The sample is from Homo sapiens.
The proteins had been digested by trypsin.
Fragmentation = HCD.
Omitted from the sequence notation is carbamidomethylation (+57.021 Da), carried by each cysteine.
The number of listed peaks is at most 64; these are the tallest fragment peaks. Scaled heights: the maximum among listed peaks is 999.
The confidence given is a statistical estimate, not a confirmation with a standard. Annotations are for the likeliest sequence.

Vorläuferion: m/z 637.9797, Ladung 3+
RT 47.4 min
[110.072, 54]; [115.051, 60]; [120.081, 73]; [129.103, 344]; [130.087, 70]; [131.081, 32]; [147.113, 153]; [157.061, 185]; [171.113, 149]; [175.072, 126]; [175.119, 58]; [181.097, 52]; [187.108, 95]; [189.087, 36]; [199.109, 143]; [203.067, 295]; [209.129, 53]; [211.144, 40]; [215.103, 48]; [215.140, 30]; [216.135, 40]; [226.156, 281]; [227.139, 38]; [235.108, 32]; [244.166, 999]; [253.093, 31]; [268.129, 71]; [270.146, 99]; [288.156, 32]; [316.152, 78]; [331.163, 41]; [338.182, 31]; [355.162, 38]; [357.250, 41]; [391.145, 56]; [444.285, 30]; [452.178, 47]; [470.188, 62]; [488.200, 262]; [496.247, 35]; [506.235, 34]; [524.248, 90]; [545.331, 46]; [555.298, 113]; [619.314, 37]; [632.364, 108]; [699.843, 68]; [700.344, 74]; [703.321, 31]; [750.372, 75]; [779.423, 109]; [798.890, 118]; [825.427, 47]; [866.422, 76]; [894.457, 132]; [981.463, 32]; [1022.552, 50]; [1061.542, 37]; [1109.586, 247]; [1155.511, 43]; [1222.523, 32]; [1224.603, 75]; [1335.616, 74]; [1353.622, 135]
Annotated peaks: 120.081 = immonium F | 129.103 = y1-18 | 130.087 = y1-17 | 147.113 = y1 | 171.113 = internal PT-28 | 175.072 = a2 | 181.097 = internal PT-18 | 189.087 = internal TS | 199.109 = internal PT | 203.067 = b2 | 211.144 = internal LP | 216.135 = internal SK | 226.156 = y2-18 | 227.139 = y2-17 | 235.108 = internal FS | 244.166 = y2 | 288.156 = a3 | 316.152 = b3 | 331.163 = internal DSK | 357.250 = y3 | 391.145 = internal TSSD | 444.285 = y4 | 488.200 = internal PTSSD | 496.247 = b5-18 | 545.331 = y5 | 555.298 = y10^2 | 632.364 = y6 | 699.843 = y13^2 | 700.344 = y13^2 M+1 | 750.372 = y14^2 | 779.423 = y7 | 798.890 = y15^2 | 894.457 = y8 | 1022.552 = y9 | 1109.586 = y10 | 1224.603 = y11
Likeliest peptide: SDLPTSSDSKDFSTSIPK
ID confidence: 99%
PTMs: none; Theoretical neutral mass: 1910.9109 Da; Mass error: +3.3 ppm; Explained intensity: 74%; Bonds covered: 15 of 17; Protein: Interleukin-1 receptor-associated kinase-like 2 (IRAK2, O43187); Species: Homo sapiens; Neutral mass: 1910.917 Da